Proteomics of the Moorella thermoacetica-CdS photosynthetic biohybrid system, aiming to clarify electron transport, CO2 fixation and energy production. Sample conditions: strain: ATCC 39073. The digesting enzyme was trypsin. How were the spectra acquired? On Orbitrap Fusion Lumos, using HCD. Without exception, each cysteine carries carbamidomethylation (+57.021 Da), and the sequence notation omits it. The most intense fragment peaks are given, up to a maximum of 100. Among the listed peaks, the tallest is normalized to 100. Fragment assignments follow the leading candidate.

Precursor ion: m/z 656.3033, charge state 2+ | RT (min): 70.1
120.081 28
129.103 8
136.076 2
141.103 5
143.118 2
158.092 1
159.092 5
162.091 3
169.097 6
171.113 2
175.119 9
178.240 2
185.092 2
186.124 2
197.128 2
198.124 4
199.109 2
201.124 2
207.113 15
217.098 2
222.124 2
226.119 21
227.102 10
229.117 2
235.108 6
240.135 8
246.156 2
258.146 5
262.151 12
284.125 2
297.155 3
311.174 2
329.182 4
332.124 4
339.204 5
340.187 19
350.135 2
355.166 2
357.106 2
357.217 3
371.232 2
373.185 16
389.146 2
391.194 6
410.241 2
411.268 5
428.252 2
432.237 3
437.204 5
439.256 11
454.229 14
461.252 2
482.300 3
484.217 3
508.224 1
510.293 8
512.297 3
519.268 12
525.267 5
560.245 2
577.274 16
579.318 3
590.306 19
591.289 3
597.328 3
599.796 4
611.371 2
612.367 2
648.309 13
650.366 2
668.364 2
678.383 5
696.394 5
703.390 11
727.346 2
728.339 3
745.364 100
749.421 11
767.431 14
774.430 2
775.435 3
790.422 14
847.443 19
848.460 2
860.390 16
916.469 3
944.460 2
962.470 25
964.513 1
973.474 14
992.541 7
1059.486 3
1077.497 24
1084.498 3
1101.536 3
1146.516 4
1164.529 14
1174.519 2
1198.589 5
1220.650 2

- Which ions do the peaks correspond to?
  175.119 -> y1 +R, 246.156 -> y2 +A, 432.237 -> y3 +W, 519.268 -> y4 +S, 590.306 -> y5 +A, 703.390 -> y6 +L, 790.422 -> y7 +S, 847.443 -> y8 +G, 962.470 -> y9 +N[+0.9840], 1077.497 -> y10 +D, 1164.529 -> y11 +S, 235.108 -> b2 +FS, 350.135 -> b3 +D, 158.092 -> y1-NH3, 944.460 -> y9-H2O, 1059.486 -> y10-H2O, 1146.516 -> y11-H2O, 217.098 -> b2-H2O, 332.124 -> b3-H2O, 207.113 -> a2, 240.135 -> GSL-H2O internal, 258.146 -> GSL internal, 329.182 -> GSLA internal, 120.081 -> Imm-F, 159.092 -> Imm-W

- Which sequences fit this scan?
  FSDN[+0.9840]GSLASWAR
Reliability: confident, 99%

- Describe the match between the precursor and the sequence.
  Theoretical m/z 656.3018; mass error +2.2 ppm.

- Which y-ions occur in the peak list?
  y1, y2, y3, y4, y5, y6, y7, y8, y9, y10 and y11.

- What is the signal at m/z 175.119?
  m/z 175.119: y1, the last residue (R), charge 1+.